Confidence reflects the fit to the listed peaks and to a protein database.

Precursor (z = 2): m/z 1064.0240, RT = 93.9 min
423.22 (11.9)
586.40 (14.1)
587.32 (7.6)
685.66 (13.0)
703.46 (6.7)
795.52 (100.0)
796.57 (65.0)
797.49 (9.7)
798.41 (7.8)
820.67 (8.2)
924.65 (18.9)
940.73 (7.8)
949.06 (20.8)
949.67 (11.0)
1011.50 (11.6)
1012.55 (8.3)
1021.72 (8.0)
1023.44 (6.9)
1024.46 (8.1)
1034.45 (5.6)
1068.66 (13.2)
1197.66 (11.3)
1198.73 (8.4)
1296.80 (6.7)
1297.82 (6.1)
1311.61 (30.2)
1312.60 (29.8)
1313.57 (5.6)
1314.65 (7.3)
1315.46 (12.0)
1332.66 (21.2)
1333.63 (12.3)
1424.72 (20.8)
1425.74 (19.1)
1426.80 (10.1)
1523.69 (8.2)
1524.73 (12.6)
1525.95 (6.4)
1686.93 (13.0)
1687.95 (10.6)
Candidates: {"ETPLYVINEGSEPQFFTR": "confident, 99%"}
PTMs: none
Formula: C97H143N23O31
Intensity explained: 73%
Bonds covered: 10 of 17
Neutral mass: 2126.033 Da
Interpreted peaks:
- 795.52: y6
- 924.65: y7
- 1011.50: y8
- 1068.66: y9
- 1197.66: y10
- 1311.61: y11
- 1424.72: y12
- 1523.69: y13
- 1686.93: y14
- 949.06: y16^2
- 703.46: b6
- 1332.66: b12
- 586.40: b5-H2O
- 1314.65: b12-H2O
- 423.22: y3 or b4-H2O
- 796.57: y6 13C
- 1012.55: y8 13C
- 1198.73: y10 13C
- 1312.60: y11 13C
- 1333.63: b12 13C
- 1425.74: y12 13C

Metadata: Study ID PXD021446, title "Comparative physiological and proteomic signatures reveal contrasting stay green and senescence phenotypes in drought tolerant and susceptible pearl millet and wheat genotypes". Species in the dataset: Triticum aestivum and [Pennisetum] glaucum subsp. monodii. Sample conditions: extract: total protein, SDS-PAGE pre-fractionated, in-gel tryptic digest. Proteins were subjected to digestion with trypsin. Instrument = LTQ Orbitrap Elite; fragmentation = CID. Low-resolution MS/MS; allow 0.5 m/z on fragment masses.